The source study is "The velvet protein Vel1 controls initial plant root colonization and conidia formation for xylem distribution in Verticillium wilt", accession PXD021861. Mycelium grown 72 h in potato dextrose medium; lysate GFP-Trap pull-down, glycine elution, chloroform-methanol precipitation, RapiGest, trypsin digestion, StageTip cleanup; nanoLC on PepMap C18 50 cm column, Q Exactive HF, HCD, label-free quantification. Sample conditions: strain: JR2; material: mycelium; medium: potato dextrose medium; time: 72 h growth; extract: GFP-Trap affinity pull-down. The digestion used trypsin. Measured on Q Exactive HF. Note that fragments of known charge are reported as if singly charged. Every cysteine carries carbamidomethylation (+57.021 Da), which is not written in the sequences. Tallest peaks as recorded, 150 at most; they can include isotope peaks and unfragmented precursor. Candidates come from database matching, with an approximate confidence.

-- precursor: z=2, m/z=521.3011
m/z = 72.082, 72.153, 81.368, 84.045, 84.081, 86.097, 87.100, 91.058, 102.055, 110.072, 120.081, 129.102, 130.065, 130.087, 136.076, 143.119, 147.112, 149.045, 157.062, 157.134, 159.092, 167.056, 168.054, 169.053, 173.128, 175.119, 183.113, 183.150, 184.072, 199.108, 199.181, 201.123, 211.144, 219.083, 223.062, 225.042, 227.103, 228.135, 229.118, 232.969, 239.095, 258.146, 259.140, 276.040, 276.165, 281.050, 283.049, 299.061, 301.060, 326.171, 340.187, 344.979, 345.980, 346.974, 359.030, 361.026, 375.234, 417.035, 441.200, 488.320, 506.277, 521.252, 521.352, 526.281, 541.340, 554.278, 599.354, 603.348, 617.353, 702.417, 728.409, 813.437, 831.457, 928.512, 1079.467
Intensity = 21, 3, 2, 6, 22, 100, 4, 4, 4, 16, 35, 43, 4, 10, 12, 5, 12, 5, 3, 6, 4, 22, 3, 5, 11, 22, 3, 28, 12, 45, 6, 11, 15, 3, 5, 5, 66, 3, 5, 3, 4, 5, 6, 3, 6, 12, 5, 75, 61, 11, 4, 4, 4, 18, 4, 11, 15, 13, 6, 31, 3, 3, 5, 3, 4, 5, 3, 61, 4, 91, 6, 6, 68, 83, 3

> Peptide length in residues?
Its length is 9 residues.

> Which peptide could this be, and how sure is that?
LPEVDLVTR (0.99)

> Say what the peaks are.
72.082 immonium V | 84.045 immonium E-H2O | 86.097 immonium L/I | 87.100 immonium L/I isotope | 102.055 immonium E | 173.128 internal VT-CO | 175.119 y1+ | 183.113 internal VT-H2O | 183.150 a2+ | 199.108 internal PE-CO | 201.123 internal VT | 211.144 b2+ | 227.103 internal PE | 229.118 internal EV | 259.140 y2-NH3+ | 276.165 y2+ | 326.171 internal PEV | 340.187 b3+ | 375.234 y3+ | 441.200 internal PEVD | 488.320 y4+ | 554.278 b5+ | 603.348 y5+ | 702.417 y6+ | 831.457 y7+ | 928.512 y8+

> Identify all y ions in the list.
y1, y2, y3, y4, y5, y6, y7 and y8.

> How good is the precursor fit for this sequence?
The calculated m/z comes out at 521.3006, for an error of +1.0 ppm.